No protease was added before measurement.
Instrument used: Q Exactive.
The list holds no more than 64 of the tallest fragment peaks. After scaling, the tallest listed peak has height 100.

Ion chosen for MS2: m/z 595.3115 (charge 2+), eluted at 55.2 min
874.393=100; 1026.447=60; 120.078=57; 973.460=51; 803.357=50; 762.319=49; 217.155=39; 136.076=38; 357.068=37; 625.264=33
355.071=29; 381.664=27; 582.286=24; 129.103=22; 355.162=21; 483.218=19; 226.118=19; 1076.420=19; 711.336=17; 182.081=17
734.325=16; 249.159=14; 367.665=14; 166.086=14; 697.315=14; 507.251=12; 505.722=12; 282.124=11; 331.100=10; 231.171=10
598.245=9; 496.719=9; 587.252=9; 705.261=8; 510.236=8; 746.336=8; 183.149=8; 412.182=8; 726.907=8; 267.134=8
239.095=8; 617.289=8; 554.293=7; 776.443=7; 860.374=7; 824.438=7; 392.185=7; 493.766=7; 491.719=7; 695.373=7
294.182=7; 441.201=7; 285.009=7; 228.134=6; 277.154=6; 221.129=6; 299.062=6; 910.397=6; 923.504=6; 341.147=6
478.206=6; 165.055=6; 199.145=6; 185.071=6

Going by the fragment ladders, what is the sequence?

The precursor ion (m/z 595.3115, charge 2+) has a neutral mass of 1188.608 Da.

From a start of one proton (1.007), the b ions read from the N-terminal end:
b2 277.154: +276.147 = a gap that could be L/I + Y
b3 392.185: +115.031 = D
b5 617.289: +225.104 = a gap that could be P + Q
b6 746.336: +129.047 = E
b7 803.357: +57.021 = G
b8 874.393: +71.036 = A
b9 973.460: +99.067 = V
Last b ion to MH+ minus water: 198.15 = a mass that would fit V + V

The steps fix (276.147 Da)D(225.104 Da)EGAV(198.15 Da), where a mass stands for residues that they leave open.

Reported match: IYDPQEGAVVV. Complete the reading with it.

IY weighs 276.147, for the gap of 276.147.
PQ weighs 225.111, for the gap of 225.104.
VV weighs 198.137, for the gap of 198.15.
The whole peptide comes to 1188.603 Da, against 1188.608 measured.

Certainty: very strong, 99%
What each peak is:
Imm-Y 136.076
y2-H2O 199.145
y2 217.155
internal GAV 228.134
a2 249.159
b2 277.154
internal DPQ 341.147
internal PQE 355.162
b3 392.185
internal PQEG 412.182
internal PQEGA 483.218
internal PQEGAV 582.286
b5 617.289
b6 746.336
b7 803.357
b8 874.393
b9 973.460